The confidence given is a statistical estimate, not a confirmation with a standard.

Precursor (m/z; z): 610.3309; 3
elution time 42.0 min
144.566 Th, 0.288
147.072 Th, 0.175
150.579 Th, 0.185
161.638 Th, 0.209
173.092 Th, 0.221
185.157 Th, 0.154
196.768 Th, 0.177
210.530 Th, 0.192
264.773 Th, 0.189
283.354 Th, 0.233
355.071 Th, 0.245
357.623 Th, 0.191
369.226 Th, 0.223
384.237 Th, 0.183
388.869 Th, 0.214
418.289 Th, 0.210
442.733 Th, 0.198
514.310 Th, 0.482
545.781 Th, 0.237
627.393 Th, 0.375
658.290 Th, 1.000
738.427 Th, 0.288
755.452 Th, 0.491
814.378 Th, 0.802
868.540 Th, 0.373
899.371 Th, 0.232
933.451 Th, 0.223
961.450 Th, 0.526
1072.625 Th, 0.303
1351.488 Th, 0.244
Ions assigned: y4+ (514.31) | y5+ (627.39) | y6+ (755.45) | y7+ (868.54) | y9+ (1072.63) | b6+ (658.29) | b8+ (814.38) | b9+ (961.45) | y6-NH3+ (738.43) | a9+ (933.45) | int(LNR) (384.24)
Call: RGDQSNVGFIQLNRPK 90%
Monoisotopic mass: 1827.9704 Da | Precursor mass error: +0.3 ppm | Matched intensity: 56% | Bonds covered: 7 of 15 | Measured neutral mass: 1827.971 Da

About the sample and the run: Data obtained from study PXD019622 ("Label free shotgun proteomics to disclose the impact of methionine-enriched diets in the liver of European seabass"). The origin of the sample is Dicentrarchus labrax. Conditions of this sample: material: liver; time: 85 days of feeding. The protease used was trypsin. The data come from Q Exactive.